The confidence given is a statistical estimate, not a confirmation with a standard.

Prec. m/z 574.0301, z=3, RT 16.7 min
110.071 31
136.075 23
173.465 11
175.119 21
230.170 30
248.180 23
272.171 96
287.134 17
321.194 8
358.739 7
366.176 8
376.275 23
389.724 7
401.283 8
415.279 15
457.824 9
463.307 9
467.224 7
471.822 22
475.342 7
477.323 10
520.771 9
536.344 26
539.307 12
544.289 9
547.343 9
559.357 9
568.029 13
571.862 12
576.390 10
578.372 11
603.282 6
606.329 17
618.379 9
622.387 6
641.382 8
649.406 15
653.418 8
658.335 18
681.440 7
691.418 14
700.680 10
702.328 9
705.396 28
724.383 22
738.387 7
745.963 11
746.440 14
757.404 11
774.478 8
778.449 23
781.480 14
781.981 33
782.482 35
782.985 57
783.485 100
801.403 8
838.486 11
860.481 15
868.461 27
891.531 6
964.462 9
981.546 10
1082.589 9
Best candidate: (+229.16)-EK(+229.16)LIEATTK(+229.16), 0.99
Modified residues: a TMT 6/10/11-plex tag on the N-terminus, a TMT 6/10/11-plex tag on K2 and a TMT 6/10/11-plex tag on K9 | Molecular formula: C69[13C]12H141N14[15N]3O22 | Calculated monoisotopic mass: 1719.0751 Da | Error: -3.8 ppm | Matched intensity: 22% | Bonds covered: 8 of 8 | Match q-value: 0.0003 | Organism: Chaetomium thermophilum | Observed mass: 1719.068 Da | Stretches of unproven order: none
Assignments: {"230.170": "tag ion", "536.344": "b5++", "376.275": "y1", "778.449": "y5", "471.822": "b4++", "649.406": "y4", "415.279": "b3++", "568.029": "precursor-H2O+++", "571.862": "b6++", "578.372": "y3", "477.323": "y2", "463.307": "b4-NH3++", "358.739": "b2++", "681.440": "y8++", "389.724": "y5++", "622.387": "b7++", "891.531": "y6"}

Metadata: The sample was sourced from Thermochaetoides thermophila. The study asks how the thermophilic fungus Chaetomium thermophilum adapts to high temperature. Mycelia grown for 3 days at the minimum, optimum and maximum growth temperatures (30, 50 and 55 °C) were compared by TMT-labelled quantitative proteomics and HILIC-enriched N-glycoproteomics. Sample conditions: strain: CGMCC 3.17990; material: mycelium; medium: CCM medium; time: 3 days growth; temperature: 30, 50 and 55 °C mixed in one TMT set; fraction: 8. The peptides result from digestion with trypsin. Acquisition: HCD on Q Exactive Plus.